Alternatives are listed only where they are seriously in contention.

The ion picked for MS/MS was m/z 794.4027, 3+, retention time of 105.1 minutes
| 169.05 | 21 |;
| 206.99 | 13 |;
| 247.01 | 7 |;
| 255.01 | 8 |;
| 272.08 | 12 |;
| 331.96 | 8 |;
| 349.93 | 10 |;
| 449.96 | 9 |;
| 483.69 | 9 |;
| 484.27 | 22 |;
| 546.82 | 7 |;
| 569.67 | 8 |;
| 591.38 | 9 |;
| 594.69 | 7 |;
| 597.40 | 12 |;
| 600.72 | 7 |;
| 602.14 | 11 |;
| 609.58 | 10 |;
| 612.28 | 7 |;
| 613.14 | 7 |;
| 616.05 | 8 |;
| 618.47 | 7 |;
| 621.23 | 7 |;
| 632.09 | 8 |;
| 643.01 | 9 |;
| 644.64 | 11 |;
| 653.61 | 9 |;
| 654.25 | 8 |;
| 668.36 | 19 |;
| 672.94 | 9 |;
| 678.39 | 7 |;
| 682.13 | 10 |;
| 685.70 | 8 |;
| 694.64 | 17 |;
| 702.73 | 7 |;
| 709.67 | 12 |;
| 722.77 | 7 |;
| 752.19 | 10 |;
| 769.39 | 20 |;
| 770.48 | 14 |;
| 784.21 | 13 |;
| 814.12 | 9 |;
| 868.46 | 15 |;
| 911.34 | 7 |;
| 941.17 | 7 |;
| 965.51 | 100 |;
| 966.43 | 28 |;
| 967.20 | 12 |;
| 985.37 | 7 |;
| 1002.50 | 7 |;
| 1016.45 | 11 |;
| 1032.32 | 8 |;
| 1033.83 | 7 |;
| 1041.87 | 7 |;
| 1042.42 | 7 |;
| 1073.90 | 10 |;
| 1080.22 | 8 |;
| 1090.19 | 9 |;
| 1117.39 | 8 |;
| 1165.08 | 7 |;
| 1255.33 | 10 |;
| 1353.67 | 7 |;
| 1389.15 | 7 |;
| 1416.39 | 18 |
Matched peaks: y2 272.08, y4 484.27, y5 597.40, y6 668.36, y7 769.39, y8 868.46, y9 965.51, y12++ 682.13, y18++ 1016.45, y19++ 1073.90, y20++ 1117.39, b3 349.93, b12 1416.39, y2-NH3 255.01, y12-H2O++ 672.94, b3-H2O 331.96, a2 206.99, y9 isotope 966.43
Peptide call: FSDVDNRGQM[Oxidation]SYPVTAIVIPR (prob. 99%)
Modifications: oxidation on M10; Explained intensity: 45%; Backbone bonds with an ion: 11 of 20; Measured neutral mass: 2380.186 Da

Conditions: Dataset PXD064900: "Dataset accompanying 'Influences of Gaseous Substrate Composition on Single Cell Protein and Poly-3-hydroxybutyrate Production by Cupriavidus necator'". Species of origin: Cupriavidus necator H16. Sample conditions: strain: H16 (ATCC 17699); material: cell pellet; medium: defined minimal medium DSM 55 modified. Proteins were digested with trypsin. Source instrument: Orbitrap Fusion Lumos. Fragments were measured at unit resolution, so match them within 0.5 m/z.